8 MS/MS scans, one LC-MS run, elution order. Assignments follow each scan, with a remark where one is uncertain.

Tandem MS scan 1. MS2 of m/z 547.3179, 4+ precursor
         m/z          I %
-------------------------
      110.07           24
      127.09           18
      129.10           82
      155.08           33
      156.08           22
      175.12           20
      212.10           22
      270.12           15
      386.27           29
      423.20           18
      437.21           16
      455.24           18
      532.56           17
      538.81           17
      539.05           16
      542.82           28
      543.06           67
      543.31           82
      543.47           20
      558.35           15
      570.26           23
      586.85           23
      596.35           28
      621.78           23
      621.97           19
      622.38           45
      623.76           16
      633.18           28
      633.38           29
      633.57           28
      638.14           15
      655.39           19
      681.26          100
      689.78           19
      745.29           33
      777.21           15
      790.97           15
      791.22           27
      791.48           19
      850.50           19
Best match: KDRLSQSKASKELVERRR
Match probability: 0.60
Other candidates: none of these (confidence 0.40)
Ion assignments: y1 +R (175.12) | y9^2 (586.85) | y15^3 (596.35) | precursor-H2O^4 (542.82) | precursor-NH3^4 (543.06) | precursor-NH3^4 iso1 (543.31)

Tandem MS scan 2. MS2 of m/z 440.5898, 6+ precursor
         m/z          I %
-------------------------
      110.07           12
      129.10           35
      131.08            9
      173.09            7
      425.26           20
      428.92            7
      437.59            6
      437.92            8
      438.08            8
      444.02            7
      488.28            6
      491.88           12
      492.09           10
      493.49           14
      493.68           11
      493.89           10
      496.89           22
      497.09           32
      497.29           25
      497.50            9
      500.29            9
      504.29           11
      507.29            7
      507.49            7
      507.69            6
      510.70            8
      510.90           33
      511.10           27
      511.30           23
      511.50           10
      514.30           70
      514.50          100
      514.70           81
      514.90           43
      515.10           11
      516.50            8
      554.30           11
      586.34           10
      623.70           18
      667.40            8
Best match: ASQRQAKIQRYKQKKELEHRL
Match probability: 0.60
Other candidates: none of these (confidence 0.40)
Ion assignments: y3 +HRL (425.26) | y4 +E (554.30) | y5 +L (667.40) | y14^3 (623.70) | a2 (131.08) | precursor-H2O^6 (437.59) | H immonium (110.07)

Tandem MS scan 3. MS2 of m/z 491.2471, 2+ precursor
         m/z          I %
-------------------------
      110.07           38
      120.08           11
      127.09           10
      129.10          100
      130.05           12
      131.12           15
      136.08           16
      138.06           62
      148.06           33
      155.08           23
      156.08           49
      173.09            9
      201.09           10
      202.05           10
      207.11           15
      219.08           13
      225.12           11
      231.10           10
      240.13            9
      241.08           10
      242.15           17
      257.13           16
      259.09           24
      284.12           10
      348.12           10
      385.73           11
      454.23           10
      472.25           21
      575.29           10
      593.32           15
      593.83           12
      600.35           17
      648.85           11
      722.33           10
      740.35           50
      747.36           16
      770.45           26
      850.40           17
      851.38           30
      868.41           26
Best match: IQKYATEE
Match probability: 0.90
Ion assignments: y1 +E (148.06) | y6 (740.35) | y7 +Q (868.41) | b2 +IQ (242.15) | y1-H2O (130.05) | y2-H2O (259.09) | y6-H2O (722.33) | y7-H2O (850.40) | y7-NH3 (851.38) | b2-NH3 (225.12) | Y immonium (136.08)
Further peaks fit a co-eluting peptide: AM(ox)EAVKQGSATVGLKSKTH, 4+, precursor 490.51. Ions: y1 (156.08) | b2 (219.08) | y2 (257.13) | b3 (348.12) | y4 (472.25) | y5 (600.35) | y7 (770.45)

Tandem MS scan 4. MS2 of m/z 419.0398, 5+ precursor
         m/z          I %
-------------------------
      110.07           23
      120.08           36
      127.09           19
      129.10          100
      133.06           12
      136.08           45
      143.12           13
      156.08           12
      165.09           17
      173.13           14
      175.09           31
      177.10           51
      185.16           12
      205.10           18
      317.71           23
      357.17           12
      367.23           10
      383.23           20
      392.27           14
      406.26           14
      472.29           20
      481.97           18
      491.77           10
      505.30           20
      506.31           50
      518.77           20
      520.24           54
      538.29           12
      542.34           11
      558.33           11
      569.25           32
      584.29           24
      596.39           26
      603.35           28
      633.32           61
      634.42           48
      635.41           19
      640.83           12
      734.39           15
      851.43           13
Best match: SLRGKAVVLMGKNTMMRKA
Match probability: 0.90
Ion assignments: y4 (505.30) | y7 +NTM (851.43) | y9^2 +GK (518.77) | y10^2 +M (584.29) | y11^2 +L (640.83) | b5 (542.34) | b8^2 +AVV (406.26) | a2 (173.13)

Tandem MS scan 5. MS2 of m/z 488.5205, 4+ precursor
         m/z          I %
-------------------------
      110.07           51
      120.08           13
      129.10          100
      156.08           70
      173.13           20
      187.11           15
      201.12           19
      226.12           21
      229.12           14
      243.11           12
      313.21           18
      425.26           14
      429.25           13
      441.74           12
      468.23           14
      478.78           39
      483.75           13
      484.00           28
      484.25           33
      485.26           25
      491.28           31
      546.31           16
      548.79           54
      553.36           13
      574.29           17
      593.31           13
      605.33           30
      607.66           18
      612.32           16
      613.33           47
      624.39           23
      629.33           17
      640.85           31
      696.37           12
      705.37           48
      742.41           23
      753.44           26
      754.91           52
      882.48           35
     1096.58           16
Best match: LSNKVEAIDVEEAKRLH
Match probability: 0.99
Ion assignments: y1 +H (156.08) | y3 +RL (425.26) | y4 +K (553.36) | y5 +A (624.39) | y6 +E (753.44) | y7 +E (882.48) | y7^2 (441.74) | y8^2 +V (491.28) | y9 +D (1096.58) | y9^2 (548.79) | y10^2 +I (605.33) | y11^2 +A (640.85) | y12^2 +E (705.37) | y13^2 +V (754.91) | y14^3 +K (546.31) | y16^3 +SN (613.33) | b2 +LS (201.12) | b7 (742.41) | y12-H2O^2 (696.37) | a2 (173.13) | int(VE) (229.12) | H immonium (110.07)

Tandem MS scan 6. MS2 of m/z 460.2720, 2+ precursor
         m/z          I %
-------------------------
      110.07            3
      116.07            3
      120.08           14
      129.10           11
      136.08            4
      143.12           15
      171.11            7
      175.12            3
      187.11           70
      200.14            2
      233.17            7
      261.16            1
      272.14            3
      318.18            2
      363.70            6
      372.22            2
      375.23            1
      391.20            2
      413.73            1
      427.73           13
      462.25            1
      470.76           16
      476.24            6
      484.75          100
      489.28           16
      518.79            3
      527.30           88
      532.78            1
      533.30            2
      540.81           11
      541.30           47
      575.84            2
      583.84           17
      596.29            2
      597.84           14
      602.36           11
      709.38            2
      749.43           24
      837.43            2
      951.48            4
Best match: AVFINISR
Match probability: 0.99
Ion assignments: y1 +R (175.12) | y3 +IS (375.23) | y4 +N (489.28) | y5 +I (602.36) | y6 +F (749.43) | b2 +AV (171.11) | b3 +F (318.18) | b5-H2O (527.30) | a2 (143.12) | F immonium (120.08)

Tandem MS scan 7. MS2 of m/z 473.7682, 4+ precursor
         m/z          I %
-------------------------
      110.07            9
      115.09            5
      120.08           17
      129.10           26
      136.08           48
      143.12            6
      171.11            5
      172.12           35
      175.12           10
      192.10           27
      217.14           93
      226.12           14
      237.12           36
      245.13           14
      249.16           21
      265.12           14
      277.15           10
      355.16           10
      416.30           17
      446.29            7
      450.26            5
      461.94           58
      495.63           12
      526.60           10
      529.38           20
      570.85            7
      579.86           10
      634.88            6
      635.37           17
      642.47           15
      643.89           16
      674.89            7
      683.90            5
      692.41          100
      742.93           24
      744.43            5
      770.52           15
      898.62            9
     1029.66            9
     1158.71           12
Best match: MLYTPQEMKQIIKIR
Match probability: 0.99
Ion assignments: y1 +R (175.12) | y3 +KI (416.30) | y4 +I (529.38) | y5 +I (642.47) | y6 +Q (770.52) | y7 +K (898.62) | y8 +M (1029.66) | y9 +E (1158.71) | y9^2 (579.86) | y10^2 +Q (643.89) | y11^2 +P (692.41) | y11^3 (461.94) | y12^2 +T (742.93) | y12^3 (495.63) | b2 +ML (245.13) | y9-H2O^2 (570.85) | y10-H2O^2 (634.88) | y10-NH3^2 (635.37) | y11-NH3^2 (683.90) | a2 (217.14) | int(PQ) (226.12) | int(YT-CO) (237.12) | int(LY-CO) (249.16) | int(YT) (265.12) | int(LY) (277.15) | int(PQE) (355.16) | Y immonium (136.08)

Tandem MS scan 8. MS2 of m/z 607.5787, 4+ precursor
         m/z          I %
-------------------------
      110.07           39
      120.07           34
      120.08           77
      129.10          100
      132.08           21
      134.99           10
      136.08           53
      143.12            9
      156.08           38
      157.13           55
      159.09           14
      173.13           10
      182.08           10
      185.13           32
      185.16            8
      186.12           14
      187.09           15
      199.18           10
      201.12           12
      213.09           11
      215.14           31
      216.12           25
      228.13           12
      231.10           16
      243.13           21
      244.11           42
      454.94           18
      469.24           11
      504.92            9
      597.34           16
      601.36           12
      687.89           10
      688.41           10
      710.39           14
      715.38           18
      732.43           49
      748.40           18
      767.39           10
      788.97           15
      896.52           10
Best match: ALVGKYTKFSDSYASVIKALEH
Match probability: 0.90
Ion assignments: y1 +H (156.08) | y4 +ALE (469.24) | y5 +K (597.34) | y8 +SVI (896.52) | y19^3 (715.38) | y20^3 +V (748.40) | b2 +AL (185.13) | a2 (157.13) | H immonium (110.07) | F immonium (120.08) | Y immonium (136.08)

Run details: The study covers Escherichia coli and Homo sapiens. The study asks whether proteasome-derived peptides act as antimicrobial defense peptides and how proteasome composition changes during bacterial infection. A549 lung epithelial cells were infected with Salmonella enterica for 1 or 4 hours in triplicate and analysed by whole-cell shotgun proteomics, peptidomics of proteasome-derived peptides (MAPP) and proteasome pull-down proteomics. Conditions of this sample: strain: A549; material: cells. No enzymatic digestion preceded the measurement of these peptides. Mass spectrometer: Orbitrap Exploris 480. Fragmentation method: HCD.